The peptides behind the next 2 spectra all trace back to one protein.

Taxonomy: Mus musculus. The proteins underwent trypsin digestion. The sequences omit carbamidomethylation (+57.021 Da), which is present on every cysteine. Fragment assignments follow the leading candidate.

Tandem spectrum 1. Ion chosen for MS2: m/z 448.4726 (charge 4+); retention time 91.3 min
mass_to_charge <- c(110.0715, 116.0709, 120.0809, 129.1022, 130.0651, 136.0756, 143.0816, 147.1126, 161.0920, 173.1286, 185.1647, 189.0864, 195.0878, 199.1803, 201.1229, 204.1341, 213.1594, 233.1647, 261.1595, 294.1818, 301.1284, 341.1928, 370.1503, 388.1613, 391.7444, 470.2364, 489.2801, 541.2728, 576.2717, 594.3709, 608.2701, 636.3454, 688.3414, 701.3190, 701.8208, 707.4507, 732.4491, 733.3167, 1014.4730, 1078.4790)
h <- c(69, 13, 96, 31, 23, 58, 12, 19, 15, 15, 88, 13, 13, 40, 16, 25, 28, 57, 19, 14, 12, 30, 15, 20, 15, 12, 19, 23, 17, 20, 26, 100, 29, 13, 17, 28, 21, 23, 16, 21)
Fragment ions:
y1	147.1126
y2	204.1341
y3	341.1928
y4	470.2364
y5	541.2728
y6	688.3414
y9	1078.4790
y10(2+)	608.2701
y12(2+)	733.3167
b2	213.1594
y1-18	129.1022
y9-64	1014.4730
y10-64(2+)	576.2717
y12-64(2+)	701.3190
a2	185.1647
LS-28 internal	173.1286
HG internal	195.0878
LS internal	201.1229
YH internal	301.1284
SYH-18 internal	370.1503
SYH internal	388.1613
immonium H	110.0715
immonium F	120.0809
immonium Y	136.0756
y12-64(2+) isotope	701.8208
Possible sequences:
1. VLLSYHGWM[+15.9949]FAEHGK, 0.99

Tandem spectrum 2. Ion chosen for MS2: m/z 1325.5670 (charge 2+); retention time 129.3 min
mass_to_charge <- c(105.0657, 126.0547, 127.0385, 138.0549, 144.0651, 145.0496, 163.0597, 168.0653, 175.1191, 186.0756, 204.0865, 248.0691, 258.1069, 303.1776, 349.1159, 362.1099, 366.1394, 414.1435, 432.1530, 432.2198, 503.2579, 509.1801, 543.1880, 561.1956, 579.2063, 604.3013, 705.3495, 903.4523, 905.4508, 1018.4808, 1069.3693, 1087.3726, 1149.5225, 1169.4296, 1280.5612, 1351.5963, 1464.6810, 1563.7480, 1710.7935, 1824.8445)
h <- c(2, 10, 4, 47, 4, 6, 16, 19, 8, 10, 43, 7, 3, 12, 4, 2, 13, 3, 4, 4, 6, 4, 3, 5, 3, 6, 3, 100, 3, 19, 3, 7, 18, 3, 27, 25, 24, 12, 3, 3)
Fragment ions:
y1	175.1191
y2	303.1776
y3	432.2198
y4	503.2579
y5	604.3013
y6	705.3495
y8	903.4523
y9	1018.4808
y10	1149.5225
y11	1280.5612
y12	1351.5963
y13	1464.6810
y14	1563.7480
y16	1824.8445
b2	248.0691
b3	349.1159
b5	579.2063
b9	1087.3726
b4-18	432.1530
b5-18	561.1956
b9-18	1069.3693
b10-17	1169.4296
EQ internal	258.1069
SCN internal	362.1099
SCNF internal	509.1801
Possible sequences:
1. SCTTESCNFVLAMMDPTTTAEQR, 0.99

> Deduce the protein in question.
Carnitine O-palmitoyltransferase 1, liver isoform (Cpt1a, P97742).

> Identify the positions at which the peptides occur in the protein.
VLLSYHGWMFAEHGK (128-142), SCTTESCNFVLAMMDPTTTAEQR (607-629).

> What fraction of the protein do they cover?
Sequence coverage is 5% (38 of 773 residues).